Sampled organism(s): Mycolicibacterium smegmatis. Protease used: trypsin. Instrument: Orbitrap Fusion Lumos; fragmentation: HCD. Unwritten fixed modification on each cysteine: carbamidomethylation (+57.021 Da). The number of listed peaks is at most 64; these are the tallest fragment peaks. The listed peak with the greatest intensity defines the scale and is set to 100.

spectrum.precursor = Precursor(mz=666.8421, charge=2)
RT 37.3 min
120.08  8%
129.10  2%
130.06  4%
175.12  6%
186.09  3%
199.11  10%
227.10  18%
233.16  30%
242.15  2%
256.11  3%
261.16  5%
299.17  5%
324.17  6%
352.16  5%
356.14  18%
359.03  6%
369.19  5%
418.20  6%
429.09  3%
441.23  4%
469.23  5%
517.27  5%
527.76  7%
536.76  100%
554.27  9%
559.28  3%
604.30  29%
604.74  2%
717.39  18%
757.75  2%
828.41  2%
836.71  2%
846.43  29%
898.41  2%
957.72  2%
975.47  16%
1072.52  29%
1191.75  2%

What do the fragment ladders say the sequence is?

With m/z 666.8421 and charge 2+, the precursor has a neutral mass of 1331.670 Da.

The y series goes from the C-terminus, and its starting value is water plus a proton (19.018):
y1 175.12: +156.10 = R
y3 418.20: +243.08 = possibly D + Q, or E + N
y4 517.27: +99.07 = V
y5 604.30: +87.03 = S
y6 717.39: +113.09 = L/I
y7 846.43: +129.04 = E
y8 975.47: +129.04 = E
y9 1072.52: +97.05 = P
From the end of the y ladder to the whole peptide (MH+): 260.16 = possibly F + L/I

These steps get as far as (260.16 Da)PEELSV(243.08 Da)R, leaving the gaps open. Read L as L or I.

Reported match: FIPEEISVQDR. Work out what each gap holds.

260.16 Da is FI, whose residues add up to 260.152.
243.08 Da is QD, whose residues add up to 243.086.
Its calculated mass is 1331.672 Da, and the precursor gives 1331.670.

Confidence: almost certain
Assigned peaks:
120.08	immonium F
175.12	y1+
199.11	int PE-CO
227.10	int PE
233.16	a2+
261.16	b2+
356.14	int PEE
418.20	y3+
469.23	int IPEE
517.27	y4+
527.76	y9-H2O++
536.76	y9++
604.30	y5+
717.39	y6+
828.41	y7-H2O+
846.43	y7+
975.47	y8+
1072.52	y9+